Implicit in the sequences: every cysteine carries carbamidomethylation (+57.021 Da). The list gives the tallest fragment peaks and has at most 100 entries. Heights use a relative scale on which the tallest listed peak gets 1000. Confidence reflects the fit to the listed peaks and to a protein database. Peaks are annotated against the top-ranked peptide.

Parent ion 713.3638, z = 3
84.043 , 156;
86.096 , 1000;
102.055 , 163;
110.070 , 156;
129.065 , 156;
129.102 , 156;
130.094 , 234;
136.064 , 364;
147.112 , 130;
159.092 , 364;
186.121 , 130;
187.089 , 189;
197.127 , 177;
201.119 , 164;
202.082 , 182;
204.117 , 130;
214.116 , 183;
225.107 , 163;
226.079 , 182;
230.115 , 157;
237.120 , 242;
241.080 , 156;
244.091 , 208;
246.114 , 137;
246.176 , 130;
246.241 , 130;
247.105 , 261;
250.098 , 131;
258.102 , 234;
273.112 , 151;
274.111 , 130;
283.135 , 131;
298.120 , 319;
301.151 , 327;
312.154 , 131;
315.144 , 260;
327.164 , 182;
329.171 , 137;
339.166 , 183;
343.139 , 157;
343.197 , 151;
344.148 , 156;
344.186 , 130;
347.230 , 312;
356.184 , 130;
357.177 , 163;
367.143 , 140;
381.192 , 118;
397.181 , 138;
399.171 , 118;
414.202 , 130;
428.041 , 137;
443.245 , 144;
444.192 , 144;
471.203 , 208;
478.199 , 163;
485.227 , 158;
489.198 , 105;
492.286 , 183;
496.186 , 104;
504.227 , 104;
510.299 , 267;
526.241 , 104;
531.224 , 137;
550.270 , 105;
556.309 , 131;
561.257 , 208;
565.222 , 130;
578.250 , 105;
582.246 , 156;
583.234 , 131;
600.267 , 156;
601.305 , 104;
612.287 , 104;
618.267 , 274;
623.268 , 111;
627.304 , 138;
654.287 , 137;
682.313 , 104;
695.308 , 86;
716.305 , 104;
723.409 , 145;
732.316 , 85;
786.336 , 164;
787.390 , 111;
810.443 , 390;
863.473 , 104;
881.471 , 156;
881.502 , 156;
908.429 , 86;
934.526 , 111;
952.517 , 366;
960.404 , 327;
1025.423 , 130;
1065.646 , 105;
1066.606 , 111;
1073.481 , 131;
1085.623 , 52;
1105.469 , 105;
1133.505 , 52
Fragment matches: 147.112 -> y1 +K, 347.230 -> y3 +TV, 510.299 -> y4 +Y, 723.409 -> y6 +NV, 810.443 -> y7 +S, 881.471 -> y8 +A, 952.517 -> y9 +A, 960.404 -> b8, 1073.481 -> b9 +L, 129.102 -> y1-H2O, 492.286 -> y4-H2O, 863.473 -> y8-H2O, 343.139 -> b3-H2O, 471.203 -> b4-H2O, 230.115 -> AAS internal, 301.151 -> SNV internal, 339.166 -> QEV-H2O internal, 343.197 -> IAAS internal, 357.177 -> QEV internal, 444.192 -> WQE internal, 531.224 -> SWQE internal, 84.043 -> imm E-H2O, 86.096 -> imm L/I, 102.055 -> imm E, 159.092 -> imm W
Matches:
1. SSWQEVNELIAASNVYTVK (prob. 0.99)
Monoisotopic mass: 2137.0691 Da
Matched intensity: 35%
Precursor neutral mass: 2137.070 Da

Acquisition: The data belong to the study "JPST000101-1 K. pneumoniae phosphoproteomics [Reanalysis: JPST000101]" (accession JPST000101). Sample organism: Klebsiella pneumoniae. Experimental condition: extract: phosphopeptide enrichment. Proteins were cut into peptides with trypsin. The instrument in this experiment was TripleTOF 5600.